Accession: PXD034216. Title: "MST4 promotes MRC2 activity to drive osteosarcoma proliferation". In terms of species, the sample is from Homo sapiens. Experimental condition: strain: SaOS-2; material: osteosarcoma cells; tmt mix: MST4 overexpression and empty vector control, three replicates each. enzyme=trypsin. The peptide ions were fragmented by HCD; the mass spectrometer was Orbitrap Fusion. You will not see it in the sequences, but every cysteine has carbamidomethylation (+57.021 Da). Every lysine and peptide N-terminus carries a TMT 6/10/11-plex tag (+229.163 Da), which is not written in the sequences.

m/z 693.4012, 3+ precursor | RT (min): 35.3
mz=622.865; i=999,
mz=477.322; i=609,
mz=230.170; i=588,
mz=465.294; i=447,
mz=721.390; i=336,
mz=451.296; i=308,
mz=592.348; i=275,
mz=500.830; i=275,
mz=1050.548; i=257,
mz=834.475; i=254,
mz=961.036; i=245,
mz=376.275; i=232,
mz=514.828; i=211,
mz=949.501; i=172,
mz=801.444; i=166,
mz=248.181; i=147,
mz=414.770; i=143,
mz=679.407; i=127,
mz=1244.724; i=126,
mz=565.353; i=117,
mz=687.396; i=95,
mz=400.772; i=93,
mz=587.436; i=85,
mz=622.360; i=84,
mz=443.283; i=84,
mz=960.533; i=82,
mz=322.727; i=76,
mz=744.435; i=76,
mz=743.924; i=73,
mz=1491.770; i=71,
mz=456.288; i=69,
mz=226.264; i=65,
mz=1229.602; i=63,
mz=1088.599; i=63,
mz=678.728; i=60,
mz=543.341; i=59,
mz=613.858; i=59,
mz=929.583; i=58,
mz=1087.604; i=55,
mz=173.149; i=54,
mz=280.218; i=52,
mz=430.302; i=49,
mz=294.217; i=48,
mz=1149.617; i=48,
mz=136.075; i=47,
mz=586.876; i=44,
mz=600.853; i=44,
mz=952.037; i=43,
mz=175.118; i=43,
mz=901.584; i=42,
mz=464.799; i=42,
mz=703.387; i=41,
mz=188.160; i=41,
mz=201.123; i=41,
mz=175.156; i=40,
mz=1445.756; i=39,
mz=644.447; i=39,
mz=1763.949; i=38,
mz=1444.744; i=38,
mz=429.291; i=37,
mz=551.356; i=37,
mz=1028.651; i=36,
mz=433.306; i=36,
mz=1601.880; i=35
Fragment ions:
376.28: y(1) +K
477.32: y(2) +T
592.35: y(3) +D
721.39: y(4) +E
834.48: y(5) +L
949.50: y(6) +D
1050.55: y(7) +T
1149.62: y(8) +V
1491.77: y(12)
294.22: b(1) 2+ +K
644.45: b(2) +G
322.73: b(2) 2+
414.77: b(4) 2+ +PS
929.58: b(5) +T
465.29: b(5) 2+
1028.65: b(6) +V
514.83: b(6) 2+
565.35: b(7) 2+ +T
1244.72: b(8) +D
622.87: b(8) 2+
679.41: b(9) 2+ +L
743.92: b(10) 2+ +E
1601.88: b(11) +D
801.44: b(11) 2+
703.39: y(4)-H2O
456.29: b(5)-H2O 2+
613.86: b(8)-H2O 2+
901.58: a(5)
687.40: precursor-H2O 3+
201.12: TV internal
230.17: tag ion
Candidates: {"KGPSTVTDLEDTK": "99%"}
Mods: only the fixed ones; Formula: C82[13C]12H159N18[15N]3O30; Theoretical neutral mass: 2077.1875 Da; Matched intensity: 70%; Bonds covered: 11 of 12; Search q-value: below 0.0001; From protein: AP-2 complex subunit alpha-2 (AP2A2, O94973); Protein positions: 619-631; Protein's organism: Homo sapiens; Observed mass: 2077.182 Da; Order not fixed by the main ion series: P3-S4